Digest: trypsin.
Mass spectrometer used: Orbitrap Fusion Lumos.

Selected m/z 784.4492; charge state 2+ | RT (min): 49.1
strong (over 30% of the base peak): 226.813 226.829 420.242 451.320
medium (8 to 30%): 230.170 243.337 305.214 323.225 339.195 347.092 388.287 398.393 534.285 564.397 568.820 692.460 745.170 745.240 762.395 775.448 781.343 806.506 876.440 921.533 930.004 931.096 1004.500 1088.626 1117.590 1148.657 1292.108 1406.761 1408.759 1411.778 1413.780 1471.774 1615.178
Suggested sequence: (+304.21)-N(+0.98)NIDNQIK(+304.21), probability 99%
Calculated mass: 1566.8863 Da; Matched intensity: 39%; Bonds covered: 7 of 7; Order not shown by the fragments: none
Matched peaks: {"y1 +K(+304.21)": 451.320, "y3 +QI": 692.460, "y4 +N": 806.506, "y5 +D": 921.533, "y7 +NI": 1148.657, "b1 +(+304.21)-N(+0.98)": 420.242, "b2 +N": 534.285, "b4 +ID": 762.395, "b5 +N": 876.440, "b6 +Q": 1004.500, "b7 +I": 1117.590, "precursor-H2O 2+": 775.448, "intact tag": 305.214}